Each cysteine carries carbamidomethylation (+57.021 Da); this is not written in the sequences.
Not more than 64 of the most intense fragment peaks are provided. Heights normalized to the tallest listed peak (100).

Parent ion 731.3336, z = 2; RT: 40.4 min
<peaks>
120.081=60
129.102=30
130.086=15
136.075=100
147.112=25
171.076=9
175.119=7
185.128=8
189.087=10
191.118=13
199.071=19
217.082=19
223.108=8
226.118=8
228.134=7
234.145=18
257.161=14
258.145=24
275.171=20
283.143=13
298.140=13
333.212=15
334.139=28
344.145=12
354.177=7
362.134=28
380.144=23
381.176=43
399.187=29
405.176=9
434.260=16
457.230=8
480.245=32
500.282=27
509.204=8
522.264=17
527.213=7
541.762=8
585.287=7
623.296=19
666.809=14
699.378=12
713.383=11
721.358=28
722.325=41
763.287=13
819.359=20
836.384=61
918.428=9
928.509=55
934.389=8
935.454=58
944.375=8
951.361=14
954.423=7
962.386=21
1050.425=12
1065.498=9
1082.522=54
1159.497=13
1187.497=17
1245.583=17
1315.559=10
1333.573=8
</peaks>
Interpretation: ESYFVDAQPQQK with a sodium ion in place of a proton (+21.982 Da) (unlocalised), strong, 90%
Measured neutral mass: 1460.653 Da
Ions assigned:
<peaks>
120.081=60 imm. F
129.102=30 y1-H2O
130.086=15 y1-NH3
136.075=100 imm. Y
147.112=25 y1
171.076=9 n/a
175.119=7 n/a
185.128=8 n/a
189.087=10 a2
191.118=13 n/a
199.071=19 b2-H2O
217.082=19 b2
223.108=8 n/a
226.118=8 QP internal
228.134=7 n/a
234.145=18 n/a
257.161=14 y2-H2O
258.145=24 y2-NH3
275.171=20 y2
283.143=13 n/a
298.140=13 n/a
333.212=15 n/a
334.139=28 n/a
344.145=12 n/a
354.177=7 QPQ internal
362.134=28 b3-H2O
380.144=23 b3
381.176=43 n/a
399.187=29 n/a
405.176=9 n/a
434.260=16 n/a
457.230=8 n/a
480.245=32 n/a
500.282=27 y4
509.204=8 b4-H2O
522.264=17 n/a
527.213=7 b4
541.762=8 y9 2+
585.287=7 n/a
623.296=19 y10 2+
666.809=14 y11 2+
699.378=12 y6
713.383=11 n/a
721.358=28 n/a
722.325=41 prec-H2O 2+
763.287=13 b6
819.359=20 y7-NH3
836.384=61 y7
918.428=9 y8-NH3
928.509=55 n/a
934.389=8 a8
935.454=58 y8
944.375=8 b8-H2O
951.361=14 n/a
954.423=7 n/a
962.386=21 b8
1050.425=12 n/a
1065.498=9 y9-NH3
1082.522=54 y9
1159.497=13 a10
1187.497=17 b10
1245.583=17 y10
1315.559=10 b11
1333.573=8 n/a
</peaks>

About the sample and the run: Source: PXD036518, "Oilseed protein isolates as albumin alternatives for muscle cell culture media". Digested with trypsin. These are HCD spectra acquired on Orbitrap Exploris 480.